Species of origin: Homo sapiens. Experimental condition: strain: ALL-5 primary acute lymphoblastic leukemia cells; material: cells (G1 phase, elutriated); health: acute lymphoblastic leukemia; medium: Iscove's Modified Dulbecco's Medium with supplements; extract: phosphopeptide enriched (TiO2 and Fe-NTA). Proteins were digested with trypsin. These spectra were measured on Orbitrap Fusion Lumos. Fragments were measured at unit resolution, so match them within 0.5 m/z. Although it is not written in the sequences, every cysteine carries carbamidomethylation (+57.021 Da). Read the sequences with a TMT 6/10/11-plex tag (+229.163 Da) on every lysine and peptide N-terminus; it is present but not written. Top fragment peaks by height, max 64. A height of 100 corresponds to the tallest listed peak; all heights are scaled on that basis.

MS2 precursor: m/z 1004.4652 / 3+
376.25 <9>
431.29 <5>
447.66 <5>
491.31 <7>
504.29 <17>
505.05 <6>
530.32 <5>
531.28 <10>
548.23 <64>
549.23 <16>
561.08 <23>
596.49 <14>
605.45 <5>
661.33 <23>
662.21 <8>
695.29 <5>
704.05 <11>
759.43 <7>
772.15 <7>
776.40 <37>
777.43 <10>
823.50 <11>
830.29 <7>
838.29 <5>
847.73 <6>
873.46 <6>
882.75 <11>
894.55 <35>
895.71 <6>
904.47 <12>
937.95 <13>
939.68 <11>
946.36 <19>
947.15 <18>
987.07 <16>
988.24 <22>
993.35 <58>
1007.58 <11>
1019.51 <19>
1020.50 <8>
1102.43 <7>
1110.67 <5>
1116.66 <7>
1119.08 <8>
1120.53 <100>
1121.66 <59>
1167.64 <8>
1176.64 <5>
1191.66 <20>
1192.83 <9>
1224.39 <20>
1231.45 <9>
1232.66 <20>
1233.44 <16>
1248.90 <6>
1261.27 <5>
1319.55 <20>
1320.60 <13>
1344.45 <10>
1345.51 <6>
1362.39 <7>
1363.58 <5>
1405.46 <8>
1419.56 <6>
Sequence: SNSSM[Oxidation]AALIAQSENNQTDQDLGDNSR
Match confidence: secure, 99%
Formula: C115[13C]4H196N37[15N]O51S
Error: +0.0 ppm
Backbone bonds with an ion: 16 of 25
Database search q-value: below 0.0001
From protein: Protein AF-10 (MLLT10, P55197)
Taxon: Homo sapiens
Neutral mass: 3010.374 Da
Assigned peaks:
y3: 376.25
b2: 431.29
y4: 491.31
b8 2+: 504.29
y5-H2O: 530.32
y5-NH3: 531.28
y5: 548.23
y5 iso1: 549.23
y10 2+ or b9 2+: 561.08
b10 2+: 596.49
b4: 605.45
y6: 661.33
y6 iso1: 662.21
b12 2+: 704.05
y7: 776.40
y7 iso1: 777.43
b6: 823.50
b15-H2O 2+: 873.46
b15 2+: 882.75
b7: 894.55
b7 iso1: 895.71
y8: 904.47
y17 2+ or b16 2+: 946.36
b17-H2O 2+: 988.24
b8: 1007.58
y9: 1019.51
y9 iso1: 1020.50
y10-H2O: 1102.43
y10: 1120.53
y10 iso1: 1121.66
b10: 1191.66
b10 iso1: 1192.83
b21 2+: 1232.66
b22 2+: 1261.27